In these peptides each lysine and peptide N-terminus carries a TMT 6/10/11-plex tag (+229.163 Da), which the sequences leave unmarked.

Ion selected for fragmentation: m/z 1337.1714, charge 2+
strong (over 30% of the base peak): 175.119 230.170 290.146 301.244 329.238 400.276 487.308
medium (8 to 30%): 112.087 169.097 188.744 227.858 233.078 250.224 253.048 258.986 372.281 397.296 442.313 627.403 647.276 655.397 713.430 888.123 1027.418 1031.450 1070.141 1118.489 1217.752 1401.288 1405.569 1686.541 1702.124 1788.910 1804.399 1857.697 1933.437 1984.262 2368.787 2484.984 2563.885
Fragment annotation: 112.087 immonium R-17 | 175.119 y1 | 230.170 whole tag | 290.146 y2 | 301.244 a1 | 329.238 b1 | 372.281 a2 | 400.276 b2 | 487.308 b3 | 627.403 a5 | 655.397 b5
Leading candidate: VASPAAQSGAIFMVIENHGASDDR isolated at M+1 (confidence 90%)
Elemental formula: C111[13C]4H183N32[15N]O38S | Monoisotopic mass: 2671.3227 Da | Bond coverage: 6 of 23 | From protein: Copper chaperone PCu(A)C (D1114_16400, A0AAX1UHT2) | Protein's organism: Cereibacter sphaeroides | Order not shown by the fragments: P4-A5, A6-D22

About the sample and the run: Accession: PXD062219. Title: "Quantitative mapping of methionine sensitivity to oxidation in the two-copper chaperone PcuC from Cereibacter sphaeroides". The sample under study is from Cereibacter sphaeroides. The study asks whether copper-coordinating methionines of the periplasmic copper chaperone PcuC differ in oxidation sensitivity from non-coordinating ones, and whether copper binding changes this. Purified apo or copper-loaded PcuC was oxidised with 18O-labelled hydrogen peroxide over time or labelled with a methionine-specific oxaziridine probe at increasing doses. Per-residue oxidation was quantified by TMT-multiplexed LC-MS/MS in triplicate. Recorded for this sample: material: purified recombinant protein (PcuC). Peptides were produced with trypsin as the protease. Data were collected on Q Exactive.